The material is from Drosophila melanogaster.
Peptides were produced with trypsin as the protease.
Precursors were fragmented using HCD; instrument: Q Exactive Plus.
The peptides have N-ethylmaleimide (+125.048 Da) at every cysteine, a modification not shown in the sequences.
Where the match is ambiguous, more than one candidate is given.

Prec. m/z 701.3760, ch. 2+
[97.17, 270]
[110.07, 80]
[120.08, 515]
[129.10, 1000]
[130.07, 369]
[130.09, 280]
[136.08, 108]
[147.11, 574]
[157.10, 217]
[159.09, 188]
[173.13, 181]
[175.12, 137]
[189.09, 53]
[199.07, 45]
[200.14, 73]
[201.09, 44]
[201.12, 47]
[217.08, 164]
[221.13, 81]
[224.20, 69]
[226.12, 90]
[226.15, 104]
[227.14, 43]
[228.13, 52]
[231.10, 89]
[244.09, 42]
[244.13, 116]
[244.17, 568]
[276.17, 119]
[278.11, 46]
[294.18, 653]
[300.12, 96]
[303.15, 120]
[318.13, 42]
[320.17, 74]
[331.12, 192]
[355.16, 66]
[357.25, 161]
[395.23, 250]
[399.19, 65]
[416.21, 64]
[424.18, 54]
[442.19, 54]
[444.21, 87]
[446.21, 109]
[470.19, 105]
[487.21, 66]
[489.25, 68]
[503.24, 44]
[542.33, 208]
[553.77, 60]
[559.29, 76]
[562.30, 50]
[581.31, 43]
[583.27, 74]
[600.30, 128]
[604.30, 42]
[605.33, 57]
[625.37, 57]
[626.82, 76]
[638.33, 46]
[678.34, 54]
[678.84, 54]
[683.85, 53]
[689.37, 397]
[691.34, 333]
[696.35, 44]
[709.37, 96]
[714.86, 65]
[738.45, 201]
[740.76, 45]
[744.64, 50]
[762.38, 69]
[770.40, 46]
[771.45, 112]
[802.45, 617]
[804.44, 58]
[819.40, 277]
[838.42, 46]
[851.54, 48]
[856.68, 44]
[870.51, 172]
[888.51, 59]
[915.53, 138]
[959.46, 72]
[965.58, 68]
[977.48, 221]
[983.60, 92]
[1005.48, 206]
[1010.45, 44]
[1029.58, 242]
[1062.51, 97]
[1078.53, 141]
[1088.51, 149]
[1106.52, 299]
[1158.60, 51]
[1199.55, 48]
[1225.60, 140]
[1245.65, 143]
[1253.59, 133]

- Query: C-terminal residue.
  Lysine, symbol K.

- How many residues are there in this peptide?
  13 residues.

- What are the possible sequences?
  1) GVSENIIM(ox)GQLPK (confidence 99%)

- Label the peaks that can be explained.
  147.11 → y(1)
244.17 → y(2)
357.25 → y(3)
542.33 → y(5)
689.37 → y(6)
802.45 → y(7)
915.53 → y(8)
1029.58 → y(9)
1245.65 → y(11)
157.10 → b(2)
244.13 → b(3)
487.21 → b(5)
600.30 → b(6)
130.09 → y(1)-NH3
226.15 → y(2)-H2O
227.14 → y(2)-NH3
625.37 → y(6)-CH4SO
738.45 → y(7)-CH4SO
851.54 → y(8)-CH4SO
965.58 → y(9)-CH4SO
226.12 → b(3)-H2O
355.16 → b(4)-H2O
470.19 → b(5)-NH3
583.27 → b(6)-NH3
696.35 → b(7)-NH3
129.10 → a(2)
331.12 → int. SEN
444.21 → int. SENI
446.21 → int. IM(ox)GQ

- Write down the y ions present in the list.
  y1, y2, y3, y5, y6, y7, y8, y9 and y11.